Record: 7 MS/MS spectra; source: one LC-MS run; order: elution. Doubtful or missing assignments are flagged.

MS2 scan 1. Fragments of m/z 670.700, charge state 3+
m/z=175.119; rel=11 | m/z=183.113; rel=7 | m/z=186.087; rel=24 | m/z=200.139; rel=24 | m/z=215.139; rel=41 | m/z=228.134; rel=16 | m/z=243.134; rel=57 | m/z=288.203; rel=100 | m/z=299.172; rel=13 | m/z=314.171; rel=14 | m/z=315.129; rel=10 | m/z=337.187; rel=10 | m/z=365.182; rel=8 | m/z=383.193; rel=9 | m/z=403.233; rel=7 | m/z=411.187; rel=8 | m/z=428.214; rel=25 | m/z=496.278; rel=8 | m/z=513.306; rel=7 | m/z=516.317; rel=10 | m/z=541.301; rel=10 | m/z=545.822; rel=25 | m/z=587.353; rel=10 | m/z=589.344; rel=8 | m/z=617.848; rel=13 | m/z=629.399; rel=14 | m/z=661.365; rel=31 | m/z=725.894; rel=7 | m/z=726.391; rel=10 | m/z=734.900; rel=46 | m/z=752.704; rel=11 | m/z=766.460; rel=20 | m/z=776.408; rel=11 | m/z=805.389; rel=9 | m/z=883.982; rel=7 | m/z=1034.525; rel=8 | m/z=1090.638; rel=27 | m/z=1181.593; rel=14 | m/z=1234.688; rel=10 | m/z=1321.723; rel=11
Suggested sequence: LEANIFSGSPNLHLLDLR via the M+1 peak
Est. probability: 0.99
Other candidates: nothing close
Bonds covered: 14 of 17
Marked peaks:
m/z=175.119; rel=11; label=y1 | m/z=183.113; rel=7; label=unknown | m/z=186.087; rel=24; label=int AN | m/z=200.139; rel=24; label=int NI-CO | m/z=215.139; rel=41; label=a2 | m/z=228.134; rel=16; label=int NI | m/z=243.134; rel=57; label=b2 | m/z=288.203; rel=100; label=y2 | m/z=299.172; rel=13; label=int ANI | m/z=314.171; rel=14; label=b3 | m/z=315.129; rel=10; label=int EAN | m/z=337.187; rel=10; label=unknown | m/z=365.182; rel=8; label=unknown | m/z=383.193; rel=9; label=unknown | m/z=403.233; rel=7; label=y3 | m/z=411.187; rel=8; label=b4-NH3 | m/z=428.214; rel=25; label=b4 | m/z=496.278; rel=8; label=unknown | m/z=513.306; rel=7; label=a5 | m/z=516.317; rel=10; label=y4 | m/z=541.301; rel=10; label=b5 | m/z=545.822; rel=25; label=y9^2 | m/z=587.353; rel=10; label=unknown | m/z=589.344; rel=8; label=y10^2 | m/z=617.848; rel=13; label=y11^2 | m/z=629.399; rel=14; label=y5 | m/z=661.365; rel=31; label=y12^2 | m/z=725.894; rel=7; label=y13-H2O^2 | m/z=726.391; rel=10; label=y13-NH3^2 | m/z=734.900; rel=46; label=y13^2 | m/z=752.704; rel=11; label=unknown | m/z=766.460; rel=20; label=y6 | m/z=776.408; rel=11; label=unknown | m/z=805.389; rel=9; label=unknown | m/z=883.982; rel=7; label=y16^2 | m/z=1034.525; rel=8; label=unknown | m/z=1090.638; rel=27; label=y9 | m/z=1181.593; rel=14; label=unknown | m/z=1234.688; rel=10; label=y11 | m/z=1321.723; rel=11; label=y12

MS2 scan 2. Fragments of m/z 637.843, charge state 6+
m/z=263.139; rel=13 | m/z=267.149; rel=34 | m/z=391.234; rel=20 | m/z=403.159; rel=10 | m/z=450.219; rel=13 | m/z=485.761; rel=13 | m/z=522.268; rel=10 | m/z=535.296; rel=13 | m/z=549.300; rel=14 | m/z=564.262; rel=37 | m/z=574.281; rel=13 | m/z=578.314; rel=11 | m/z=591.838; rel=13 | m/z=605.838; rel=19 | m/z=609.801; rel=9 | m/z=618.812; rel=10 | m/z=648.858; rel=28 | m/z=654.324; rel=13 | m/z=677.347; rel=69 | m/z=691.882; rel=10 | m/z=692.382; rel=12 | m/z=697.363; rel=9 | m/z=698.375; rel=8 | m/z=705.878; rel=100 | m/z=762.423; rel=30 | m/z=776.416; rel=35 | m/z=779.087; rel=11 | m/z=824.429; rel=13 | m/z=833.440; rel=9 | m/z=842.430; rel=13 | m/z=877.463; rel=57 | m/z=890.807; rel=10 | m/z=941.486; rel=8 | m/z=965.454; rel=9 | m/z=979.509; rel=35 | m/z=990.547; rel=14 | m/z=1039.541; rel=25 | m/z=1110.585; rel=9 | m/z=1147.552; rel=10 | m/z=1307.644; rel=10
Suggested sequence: AELPSHVVHVLNNLPTSVHPMSQLSAAITVLNSESK via the M+2 peak
Est. probability: 0.90
Other candidates: nothing close
Bonds covered: 12 of 35
Marked peaks:
m/z=263.139; rel=13; label=unknown | m/z=267.149; rel=34; label=unknown | m/z=391.234; rel=20; label=unknown | m/z=403.159; rel=10; label=unknown | m/z=450.219; rel=13; label=y4 | m/z=485.761; rel=13; label=b9^2 | m/z=522.268; rel=10; label=int PTSVH | m/z=535.296; rel=13; label=b10^2 | m/z=549.300; rel=14; label=unknown | m/z=564.262; rel=37; label=y5 | m/z=574.281; rel=13; label=unknown | m/z=578.314; rel=11; label=unknown | m/z=591.838; rel=13; label=b11^2 | m/z=605.838; rel=19; label=unknown | m/z=609.801; rel=9; label=unknown | m/z=618.812; rel=10; label=unknown | m/z=648.858; rel=28; label=b12^2 | m/z=654.324; rel=13; label=unknown | m/z=677.347; rel=69; label=y6 | m/z=691.882; rel=10; label=unknown | m/z=692.382; rel=12; label=unknown | m/z=697.363; rel=9; label=b13-NH3^2 | m/z=698.375; rel=8; label=unknown | m/z=705.878; rel=100; label=b13^2 | m/z=762.423; rel=30; label=b14^2 | m/z=776.416; rel=35; label=y7 | m/z=779.087; rel=11; label=unknown | m/z=824.429; rel=13; label=unknown | m/z=833.440; rel=9; label=unknown | m/z=842.430; rel=13; label=unknown | m/z=877.463; rel=57; label=y8 | m/z=890.807; rel=10; label=unknown | m/z=941.486; rel=8; label=unknown | m/z=965.454; rel=9; label=unknown | m/z=979.509; rel=35; label=unknown | m/z=990.547; rel=14; label=y9 | m/z=1039.541; rel=25; label=unknown | m/z=1110.585; rel=9; label=unknown | m/z=1147.552; rel=10; label=unknown | m/z=1307.644; rel=10; label=unknown

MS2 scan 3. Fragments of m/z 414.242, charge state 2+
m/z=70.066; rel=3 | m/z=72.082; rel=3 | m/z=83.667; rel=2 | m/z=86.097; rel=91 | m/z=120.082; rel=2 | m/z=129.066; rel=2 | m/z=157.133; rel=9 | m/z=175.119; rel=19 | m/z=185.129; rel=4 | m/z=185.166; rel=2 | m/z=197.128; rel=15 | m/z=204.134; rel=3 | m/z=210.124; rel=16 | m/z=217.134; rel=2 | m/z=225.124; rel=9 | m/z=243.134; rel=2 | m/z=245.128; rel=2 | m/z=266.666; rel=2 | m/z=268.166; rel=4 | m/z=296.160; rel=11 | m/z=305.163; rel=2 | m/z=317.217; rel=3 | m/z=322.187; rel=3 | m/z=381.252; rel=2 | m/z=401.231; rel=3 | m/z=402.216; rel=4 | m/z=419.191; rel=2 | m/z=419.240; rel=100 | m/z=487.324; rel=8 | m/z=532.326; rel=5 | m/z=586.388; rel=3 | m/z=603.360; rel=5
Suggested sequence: LQ(-17.03)ALIMR
Est. probability: 0.30
Other candidates: nothing close
Marked peaks:
m/z=70.066; rel=3; label=unknown | m/z=72.082; rel=3; label=unknown | m/z=83.667; rel=2; label=unknown | m/z=86.097; rel=91; label=imm(L/I) | m/z=120.082; rel=2; label=unknown | m/z=129.066; rel=2; label=unknown | m/z=157.133; rel=9; label=int AL-CO | m/z=175.119; rel=19; label=y1 | m/z=185.129; rel=4; label=int AL | m/z=185.166; rel=2; label=unknown | m/z=197.128; rel=15; label=a2 | m/z=204.134; rel=3; label=unknown | m/z=210.124; rel=16; label=unknown | m/z=217.134; rel=2; label=unknown | m/z=225.124; rel=9; label=b2 | m/z=243.134; rel=2; label=unknown | m/z=245.128; rel=2; label=unknown | m/z=266.666; rel=2; label=y4^2 | m/z=268.166; rel=4; label=a3 | m/z=296.160; rel=11; label=b3 | m/z=305.163; rel=2; label=unknown | m/z=317.217; rel=3; label=unknown | m/z=322.187; rel=3; label=unknown | m/z=381.252; rel=2; label=unknown | m/z=401.231; rel=3; label=y3-H2O | m/z=402.216; rel=4; label=y3-NH3 | m/z=419.191; rel=2; label=unknown | m/z=419.240; rel=100; label=y3 | m/z=487.324; rel=8; label=unknown | m/z=532.326; rel=5; label=y4 | m/z=586.388; rel=3; label=unknown | m/z=603.360; rel=5; label=y5

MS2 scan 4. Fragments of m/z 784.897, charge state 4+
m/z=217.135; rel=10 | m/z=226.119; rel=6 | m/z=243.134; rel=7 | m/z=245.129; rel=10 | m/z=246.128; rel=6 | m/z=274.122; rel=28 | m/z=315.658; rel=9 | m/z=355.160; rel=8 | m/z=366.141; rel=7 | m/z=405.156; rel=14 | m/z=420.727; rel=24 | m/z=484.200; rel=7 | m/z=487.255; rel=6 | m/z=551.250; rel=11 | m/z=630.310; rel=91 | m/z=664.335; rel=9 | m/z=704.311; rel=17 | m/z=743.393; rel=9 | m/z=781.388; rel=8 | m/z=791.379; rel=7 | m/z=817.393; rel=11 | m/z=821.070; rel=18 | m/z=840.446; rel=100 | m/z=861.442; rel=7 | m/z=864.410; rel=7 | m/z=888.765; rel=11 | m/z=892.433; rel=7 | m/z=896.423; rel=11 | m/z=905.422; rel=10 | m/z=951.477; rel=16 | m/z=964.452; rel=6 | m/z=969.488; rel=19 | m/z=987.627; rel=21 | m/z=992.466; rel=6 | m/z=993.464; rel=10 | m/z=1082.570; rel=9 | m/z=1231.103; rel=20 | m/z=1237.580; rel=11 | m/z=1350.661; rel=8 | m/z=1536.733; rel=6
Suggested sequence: LC(+57.02)MLDALTTASERPYSPFIEPLPQEEK via the M+1 peak
Est. probability: 0.90
Other candidates: nothing close
Bonds covered: 9 of 26
Marked peaks:
m/z=217.135; rel=10; label=int ML-CO | m/z=226.119; rel=6; label=int PQ | m/z=243.134; rel=7; label=int IE | m/z=245.129; rel=10; label=int ML | m/z=246.128; rel=6; label=a2 | m/z=274.122; rel=28; label=b2 | m/z=315.658; rel=9; label=y5^2 | m/z=355.160; rel=8; label=int PQE | m/z=366.141; rel=7; label=unknown | m/z=405.156; rel=14; label=unknown | m/z=420.727; rel=24; label=y7^2 | m/z=484.200; rel=7; label=int PQEE | m/z=487.255; rel=6; label=int PFIE | m/z=551.250; rel=11; label=unknown | m/z=630.310; rel=91; label=y5 | m/z=664.335; rel=9; label=unknown | m/z=704.311; rel=17; label=b6 | m/z=743.393; rel=9; label=y6 | m/z=781.388; rel=8; label=unknown | m/z=791.379; rel=7; label=unknown | m/z=817.393; rel=11; label=b7 | m/z=821.070; rel=18; label=unknown | m/z=840.446; rel=100; label=y7 | m/z=861.442; rel=7; label=unknown | m/z=864.410; rel=7; label=unknown | m/z=888.765; rel=11; label=unknown | m/z=892.433; rel=7; label=unknown | m/z=896.423; rel=11; label=b16-H2O^2 | m/z=905.422; rel=10; label=b16^2 | m/z=951.477; rel=16; label=y8-H2O | m/z=964.452; rel=6; label=unknown | m/z=969.488; rel=19; label=y8 | m/z=987.627; rel=21; label=unknown | m/z=992.466; rel=6; label=unknown | m/z=993.464; rel=10; label=unknown | m/z=1082.570; rel=9; label=y9 | m/z=1231.103; rel=20; label=unknown | m/z=1237.580; rel=11; label=unknown | m/z=1350.661; rel=8; label=unknown | m/z=1536.733; rel=6; label=unknown

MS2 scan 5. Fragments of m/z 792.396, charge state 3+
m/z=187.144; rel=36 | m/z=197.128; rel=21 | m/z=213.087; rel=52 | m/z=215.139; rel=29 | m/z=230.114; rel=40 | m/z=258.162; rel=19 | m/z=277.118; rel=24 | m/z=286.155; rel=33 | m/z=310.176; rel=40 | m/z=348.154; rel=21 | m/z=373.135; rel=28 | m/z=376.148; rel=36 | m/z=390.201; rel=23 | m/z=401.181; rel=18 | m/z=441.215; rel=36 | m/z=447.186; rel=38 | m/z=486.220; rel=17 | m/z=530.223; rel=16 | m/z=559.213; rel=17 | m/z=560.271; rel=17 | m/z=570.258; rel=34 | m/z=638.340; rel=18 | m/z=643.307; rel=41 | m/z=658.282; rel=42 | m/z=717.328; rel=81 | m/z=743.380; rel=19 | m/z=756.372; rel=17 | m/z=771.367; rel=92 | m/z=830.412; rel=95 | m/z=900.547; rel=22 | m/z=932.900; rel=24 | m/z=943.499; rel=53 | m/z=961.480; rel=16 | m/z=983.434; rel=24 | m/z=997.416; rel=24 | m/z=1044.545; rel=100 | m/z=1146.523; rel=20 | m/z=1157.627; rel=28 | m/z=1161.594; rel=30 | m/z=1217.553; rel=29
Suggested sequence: VWDEQIPDYAITILFEMYK via the M+1 peak
Est. probability: 0.99
Other candidates: nothing close
Bonds covered: 13 of 18
Marked peaks:
m/z=187.144; rel=36; label=int IT-CO | m/z=197.128; rel=21; label=int IT-H2O | m/z=213.087; rel=52; label=int PD | m/z=215.139; rel=29; label=int IT | m/z=230.114; rel=40; label=unknown | m/z=258.162; rel=19; label=a2 | m/z=277.118; rel=24; label=y4-NH3^2 | m/z=286.155; rel=33; label=b2 | m/z=310.176; rel=40; label=y2 | m/z=348.154; rel=21; label=unknown | m/z=373.135; rel=28; label=int DEQ | m/z=376.148; rel=36; label=int PDY | m/z=390.201; rel=23; label=int LFE | m/z=401.181; rel=18; label=b3 | m/z=441.215; rel=36; label=y3 | m/z=447.186; rel=38; label=int PDYA | m/z=486.220; rel=17; label=int DEQI | m/z=530.223; rel=16; label=b4 | m/z=559.213; rel=17; label=int WDEQ | m/z=560.271; rel=17; label=int PDYAI | m/z=570.258; rel=34; label=y4 | m/z=638.340; rel=18; label=unknown | m/z=643.307; rel=41; label=unknown | m/z=658.282; rel=42; label=b5 | m/z=717.328; rel=81; label=y5 | m/z=743.380; rel=19; label=unknown | m/z=756.372; rel=17; label=unknown | m/z=771.367; rel=92; label=b6 | m/z=830.412; rel=95; label=y6 | m/z=900.547; rel=22; label=unknown | m/z=932.900; rel=24; label=unknown | m/z=943.499; rel=53; label=y7 | m/z=961.480; rel=16; label=unknown | m/z=983.434; rel=24; label=unknown | m/z=997.416; rel=24; label=unknown | m/z=1044.545; rel=100; label=y8 | m/z=1146.523; rel=20; label=unknown | m/z=1157.627; rel=28; label=y9 | m/z=1161.594; rel=30; label=unknown | m/z=1217.553; rel=29; label=b10

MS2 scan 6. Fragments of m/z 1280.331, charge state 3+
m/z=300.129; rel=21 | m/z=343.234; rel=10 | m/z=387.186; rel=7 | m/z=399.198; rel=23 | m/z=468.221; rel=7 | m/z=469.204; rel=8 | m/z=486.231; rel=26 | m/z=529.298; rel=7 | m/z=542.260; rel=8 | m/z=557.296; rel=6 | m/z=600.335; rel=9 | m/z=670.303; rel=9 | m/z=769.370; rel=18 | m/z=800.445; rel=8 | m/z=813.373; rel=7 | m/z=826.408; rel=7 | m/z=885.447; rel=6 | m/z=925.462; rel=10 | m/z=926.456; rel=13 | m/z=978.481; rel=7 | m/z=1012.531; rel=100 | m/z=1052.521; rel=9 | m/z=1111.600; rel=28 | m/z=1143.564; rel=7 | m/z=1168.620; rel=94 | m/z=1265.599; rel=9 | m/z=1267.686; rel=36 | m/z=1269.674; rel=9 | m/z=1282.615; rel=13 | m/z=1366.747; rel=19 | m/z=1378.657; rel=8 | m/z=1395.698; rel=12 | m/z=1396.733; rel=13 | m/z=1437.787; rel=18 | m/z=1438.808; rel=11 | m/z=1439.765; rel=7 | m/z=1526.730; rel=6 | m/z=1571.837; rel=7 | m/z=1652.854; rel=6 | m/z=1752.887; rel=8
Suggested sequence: GNQVSPTELENLIM(+15.99)EIEGITDVAVVGVPDSLAGEVPK via the M+3 peak
Est. probability: 0.90
Other candidates: nothing close
Bonds covered: 17 of 36
Marked peaks:
m/z=300.129; rel=21; label=b3 | m/z=343.234; rel=10; label=y3 | m/z=387.186; rel=7; label=int GITD | m/z=399.198; rel=23; label=b4 | m/z=468.221; rel=7; label=b5-H2O | m/z=469.204; rel=8; label=b5-NH3 | m/z=486.231; rel=26; label=b5 | m/z=529.298; rel=7; label=y5 | m/z=542.260; rel=8; label=unknown | m/z=557.296; rel=6; label=unknown | m/z=600.335; rel=9; label=y6 | m/z=670.303; rel=9; label=unknown | m/z=769.370; rel=18; label=unknown | m/z=800.445; rel=8; label=y8 | m/z=813.373; rel=7; label=b8 | m/z=826.408; rel=7; label=unknown | m/z=885.447; rel=6; label=unknown | m/z=925.462; rel=10; label=unknown | m/z=926.456; rel=13; label=b9 | m/z=978.481; rel=7; label=unknown | m/z=1012.531; rel=100; label=y10 | m/z=1052.521; rel=9; label=unknown | m/z=1111.600; rel=28; label=y11 | m/z=1143.564; rel=7; label=unknown | m/z=1168.620; rel=94; label=y12 | m/z=1265.599; rel=9; label=b12-NH3 | m/z=1267.686; rel=36; label=y13 | m/z=1269.674; rel=9; label=unknown | m/z=1282.615; rel=13; label=b12 | m/z=1366.747; rel=19; label=y14 | m/z=1378.657; rel=8; label=unknown | m/z=1395.698; rel=12; label=b13 | m/z=1396.733; rel=13; label=unknown | m/z=1437.787; rel=18; label=y15 | m/z=1438.808; rel=11; label=unknown | m/z=1439.765; rel=7; label=unknown | m/z=1526.730; rel=6; label=unknown | m/z=1571.837; rel=7; label=unknown | m/z=1652.854; rel=6; label=unknown | m/z=1752.887; rel=8; label=unknown

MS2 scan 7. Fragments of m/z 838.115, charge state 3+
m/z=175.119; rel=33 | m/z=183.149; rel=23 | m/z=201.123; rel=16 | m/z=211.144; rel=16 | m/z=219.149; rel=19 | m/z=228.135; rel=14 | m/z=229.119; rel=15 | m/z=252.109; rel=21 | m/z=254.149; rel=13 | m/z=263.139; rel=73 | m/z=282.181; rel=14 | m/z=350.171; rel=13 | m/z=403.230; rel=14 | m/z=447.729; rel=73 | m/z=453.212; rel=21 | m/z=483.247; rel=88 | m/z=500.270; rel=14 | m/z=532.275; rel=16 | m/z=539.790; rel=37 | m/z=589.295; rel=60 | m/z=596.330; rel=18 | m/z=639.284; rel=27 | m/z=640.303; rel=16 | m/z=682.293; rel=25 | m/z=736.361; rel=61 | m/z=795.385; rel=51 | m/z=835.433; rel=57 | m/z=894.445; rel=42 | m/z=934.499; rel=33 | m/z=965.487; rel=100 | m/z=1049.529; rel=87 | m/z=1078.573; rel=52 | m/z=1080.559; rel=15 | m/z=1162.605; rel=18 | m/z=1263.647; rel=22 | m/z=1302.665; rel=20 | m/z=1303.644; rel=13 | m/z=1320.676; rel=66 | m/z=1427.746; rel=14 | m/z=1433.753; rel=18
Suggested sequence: NHMLADIVAIIGTLDVVFGEIDR via the M+1 peak
Est. probability: 0.99
Other candidates: nothing close
Bonds covered: 17 of 22
Marked peaks:
m/z=175.119; rel=33; label=y1 | m/z=183.149; rel=23; label=unknown | m/z=201.123; rel=16; label=int DI-CO | m/z=211.144; rel=16; label=unknown | m/z=219.149; rel=19; label=unknown | m/z=228.135; rel=14; label=unknown | m/z=229.119; rel=15; label=int DI | m/z=252.109; rel=21; label=b2 | m/z=254.149; rel=13; label=unknown | m/z=263.139; rel=73; label=unknown | m/z=282.181; rel=14; label=unknown | m/z=350.171; rel=13; label=unknown | m/z=403.230; rel=14; label=y3 | m/z=447.729; rel=73; label=b8^2 | m/z=453.212; rel=21; label=unknown | m/z=483.247; rel=88; label=b9^2 | m/z=500.270; rel=14; label=unknown | m/z=532.275; rel=16; label=y4 | m/z=539.790; rel=37; label=b10^2 | m/z=589.295; rel=60; label=y5 | m/z=596.330; rel=18; label=b11^2 | m/z=639.284; rel=27; label=unknown | m/z=640.303; rel=16; label=unknown | m/z=682.293; rel=25; label=b6 | m/z=736.361; rel=61; label=y6 | m/z=795.385; rel=51; label=b7 | m/z=835.433; rel=57; label=y7 | m/z=894.445; rel=42; label=b8 | m/z=934.499; rel=33; label=y8 | m/z=965.487; rel=100; label=b9 | m/z=1049.529; rel=87; label=y9 | m/z=1078.573; rel=52; label=b10 | m/z=1080.559; rel=15; label=unknown | m/z=1162.605; rel=18; label=y10 | m/z=1263.647; rel=22; label=y11 | m/z=1302.665; rel=20; label=y12-H2O | m/z=1303.644; rel=13; label=y12-NH3 | m/z=1320.676; rel=66; label=y12 | m/z=1427.746; rel=14; label=unknown | m/z=1433.753; rel=18; label=y13

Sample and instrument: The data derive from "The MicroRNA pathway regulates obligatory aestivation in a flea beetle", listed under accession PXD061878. Sample source (organism): Psylliodes chrysocephalus. Recorded for this sample: material: whole body, adult females (pool of 4). Proteolysis: trypsin. Fragmentation: HCD; instrument: Q Exactive.